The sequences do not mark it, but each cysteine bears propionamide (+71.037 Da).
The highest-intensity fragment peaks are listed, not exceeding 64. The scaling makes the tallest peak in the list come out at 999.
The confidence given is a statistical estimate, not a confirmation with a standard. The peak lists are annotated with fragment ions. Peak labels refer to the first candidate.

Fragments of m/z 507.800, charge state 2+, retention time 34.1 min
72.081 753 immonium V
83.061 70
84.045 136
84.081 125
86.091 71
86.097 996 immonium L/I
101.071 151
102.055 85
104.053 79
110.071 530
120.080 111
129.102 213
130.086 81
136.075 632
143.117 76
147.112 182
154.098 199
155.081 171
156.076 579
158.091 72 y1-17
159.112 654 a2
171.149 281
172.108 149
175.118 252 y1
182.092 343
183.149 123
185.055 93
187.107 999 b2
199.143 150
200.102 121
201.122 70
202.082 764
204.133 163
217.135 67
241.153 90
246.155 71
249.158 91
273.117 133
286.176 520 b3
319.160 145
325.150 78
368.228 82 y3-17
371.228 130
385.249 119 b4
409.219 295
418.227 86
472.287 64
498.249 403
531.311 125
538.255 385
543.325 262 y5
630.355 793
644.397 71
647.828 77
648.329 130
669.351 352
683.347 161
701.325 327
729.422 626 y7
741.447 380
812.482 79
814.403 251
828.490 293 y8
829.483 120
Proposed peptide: SVVVSGTPIR (confidence 99%)
PTMs: none; Bond coverage: 5 of 9; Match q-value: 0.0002; Measured neutral mass: 1013.585 Da; Peptide ends: one end was not made by the enzyme

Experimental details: Taxonomy: Bos taurus. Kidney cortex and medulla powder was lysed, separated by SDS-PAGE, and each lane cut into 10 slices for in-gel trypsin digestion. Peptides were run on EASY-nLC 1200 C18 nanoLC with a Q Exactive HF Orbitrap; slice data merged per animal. The sample: strain: German Holstein; material: kidney cortex and medulla; medium: total mixed ration, 15% crude protein. Enzyme used for proteolysis: trypsin. Instrument used: Q Exactive HF.